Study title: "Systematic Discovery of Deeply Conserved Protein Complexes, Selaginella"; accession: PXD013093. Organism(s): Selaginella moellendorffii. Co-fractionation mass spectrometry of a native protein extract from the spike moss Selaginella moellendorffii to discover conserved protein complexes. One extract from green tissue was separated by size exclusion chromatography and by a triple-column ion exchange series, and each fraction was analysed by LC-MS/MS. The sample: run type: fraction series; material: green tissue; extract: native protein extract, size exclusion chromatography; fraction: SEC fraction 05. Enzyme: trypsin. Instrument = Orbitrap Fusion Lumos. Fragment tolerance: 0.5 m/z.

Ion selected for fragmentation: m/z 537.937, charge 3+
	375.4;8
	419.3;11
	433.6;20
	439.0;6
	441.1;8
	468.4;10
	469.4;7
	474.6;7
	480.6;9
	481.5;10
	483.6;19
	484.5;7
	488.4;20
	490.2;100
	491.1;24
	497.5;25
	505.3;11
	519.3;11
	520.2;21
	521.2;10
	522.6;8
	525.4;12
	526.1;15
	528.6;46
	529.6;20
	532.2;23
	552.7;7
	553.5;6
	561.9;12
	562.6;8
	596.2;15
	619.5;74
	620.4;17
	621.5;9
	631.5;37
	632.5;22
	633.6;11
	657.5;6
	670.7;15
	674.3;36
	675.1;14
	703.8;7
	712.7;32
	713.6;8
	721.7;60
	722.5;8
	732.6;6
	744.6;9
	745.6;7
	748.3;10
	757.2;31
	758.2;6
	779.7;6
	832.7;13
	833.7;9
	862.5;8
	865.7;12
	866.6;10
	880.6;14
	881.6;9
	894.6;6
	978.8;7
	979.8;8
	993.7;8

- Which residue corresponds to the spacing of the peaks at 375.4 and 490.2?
  Gap 114.8: aspartate (D), residue mass 115.0.

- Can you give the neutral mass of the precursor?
  Using (m/z − 1.00728) × 3, the mass is 1610.789 Da.

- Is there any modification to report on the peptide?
  No modification to report.

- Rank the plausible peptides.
  - VAQDHLDTLEDSLR (secure)

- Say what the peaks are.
  375.4 y3, 490.2 y4, 619.5 y5, 732.6 y6, 657.5 y11^2, 721.7 y12^2, 757.2 y13^2, 880.6 b8, 441.1 b8^2, 993.7 b9, 497.5 b9^2, 561.9 b10^2, 532.2 parent-H2O^3, 491.1 y4 M+1, 620.4 y5 M+1, 881.6 b8 M+1

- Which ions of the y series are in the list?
  y3, y4, y5, y6, y11, y12 and y13.

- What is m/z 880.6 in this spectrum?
  Ion b8 is the peak at m/z 880.6: the first 8 residues (VAQDHLDT), charge 1+.

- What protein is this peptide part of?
  ENTH domain-containing protein (SELMODRAFT_437722, D8QP51), residues 317 to 330 (not unique: other genes encoding it, 1).